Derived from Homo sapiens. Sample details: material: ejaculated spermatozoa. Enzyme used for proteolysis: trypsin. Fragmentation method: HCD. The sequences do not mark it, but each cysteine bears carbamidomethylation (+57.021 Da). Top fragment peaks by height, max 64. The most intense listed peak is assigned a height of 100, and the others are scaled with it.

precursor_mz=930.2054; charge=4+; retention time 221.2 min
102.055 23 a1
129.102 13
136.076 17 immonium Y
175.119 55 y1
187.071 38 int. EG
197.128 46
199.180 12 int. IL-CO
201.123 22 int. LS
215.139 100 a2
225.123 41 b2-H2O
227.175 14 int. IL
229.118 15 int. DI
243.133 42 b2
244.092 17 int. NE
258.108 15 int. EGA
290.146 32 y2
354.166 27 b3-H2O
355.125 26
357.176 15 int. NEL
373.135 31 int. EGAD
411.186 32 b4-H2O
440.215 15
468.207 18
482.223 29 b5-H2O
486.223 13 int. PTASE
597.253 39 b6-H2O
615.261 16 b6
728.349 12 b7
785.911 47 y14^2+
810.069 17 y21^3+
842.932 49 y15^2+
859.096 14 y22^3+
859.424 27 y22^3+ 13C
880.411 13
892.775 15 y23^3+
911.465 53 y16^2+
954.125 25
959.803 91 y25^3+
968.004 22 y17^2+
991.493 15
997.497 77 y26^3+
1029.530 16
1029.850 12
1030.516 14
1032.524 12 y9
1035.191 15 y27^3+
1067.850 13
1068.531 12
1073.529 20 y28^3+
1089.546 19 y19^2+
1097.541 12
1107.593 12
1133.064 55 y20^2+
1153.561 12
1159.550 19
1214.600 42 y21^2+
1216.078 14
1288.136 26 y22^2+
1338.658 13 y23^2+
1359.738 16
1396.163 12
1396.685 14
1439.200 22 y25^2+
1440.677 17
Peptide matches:
1. ELEGADILSNTFYSNELHNPLQTVTRPTASEDR	very high
Modifications: none
Molecular formula: C159H249N45O58
Mass error: +0.2 ppm
Matched intensity: 78%
Neutral mass: 3716.792 Da